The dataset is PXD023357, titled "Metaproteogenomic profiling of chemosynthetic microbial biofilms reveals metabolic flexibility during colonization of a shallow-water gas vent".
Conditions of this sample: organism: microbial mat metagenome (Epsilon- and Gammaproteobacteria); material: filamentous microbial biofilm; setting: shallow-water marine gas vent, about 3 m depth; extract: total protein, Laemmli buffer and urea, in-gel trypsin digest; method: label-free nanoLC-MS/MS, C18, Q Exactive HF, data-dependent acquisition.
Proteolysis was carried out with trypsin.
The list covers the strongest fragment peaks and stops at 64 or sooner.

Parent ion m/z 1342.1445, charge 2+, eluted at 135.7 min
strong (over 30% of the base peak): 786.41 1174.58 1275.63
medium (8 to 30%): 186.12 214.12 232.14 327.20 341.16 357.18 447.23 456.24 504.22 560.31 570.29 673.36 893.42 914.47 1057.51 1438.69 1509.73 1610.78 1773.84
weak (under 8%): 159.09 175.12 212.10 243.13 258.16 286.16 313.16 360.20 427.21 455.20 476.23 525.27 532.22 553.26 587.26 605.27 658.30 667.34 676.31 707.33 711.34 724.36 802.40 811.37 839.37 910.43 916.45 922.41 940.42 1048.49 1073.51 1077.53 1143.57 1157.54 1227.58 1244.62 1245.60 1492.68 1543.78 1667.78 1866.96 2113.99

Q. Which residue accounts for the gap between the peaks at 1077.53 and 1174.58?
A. Taking the difference yields 97.05, in agreement with proline (P), residue mass 97.05.

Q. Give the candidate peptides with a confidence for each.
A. NVLENPGWYTAYTPYQPEISQGR
Estimated confidence: confident
Close rivals: none in contention

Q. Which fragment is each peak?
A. W immonium at 159.09; y1 at 175.12; a2 at 186.12; NP internal at 212.10; b2 at 214.12; y2 at 232.14; LE internal at 243.13; b3 at 327.20; PGW internal at 341.16; LEN internal at 357.18; y3 at 360.20; y4 at 447.23; NPGW internal at 455.20; b4 at 456.24; PGWY internal at 504.22; b5-NH3 at 553.26; y5 at 560.31; b5 at 570.29; PGWYT internal at 605.27; b6 at 667.34; PGWYTA internal at 676.31; b7-NH3 at 707.33; y12-NH3 2+ at 711.34; b7 at 724.36; y7 at 786.41; b8-NH3 at 893.42; b8 at 910.43; y8 at 914.47; y18-H2O 2+ at 1048.49; y18 2+ at 1057.51; b9 at 1073.51; y9 at 1077.53; y10 at 1174.58; b11-H2O at 1227.58; y11 at 1275.63; y12 at 1438.69; b13-NH3 at 1492.68; y13 at 1509.73; y14 at 1610.78; y15 at 1773.84; y18 at 2113.99

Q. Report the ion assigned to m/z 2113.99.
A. The ion observed at m/z 2113.99 is y18. It represents the last 18 residues (PGWYTAYTPYQPEISQGR), charge 1+.

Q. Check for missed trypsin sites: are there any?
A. There are none.

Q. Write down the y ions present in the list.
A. y1, y2, y3, y4, y5, y7, y8, y9, y10, y11, y12, y13, y14, y15 and y18.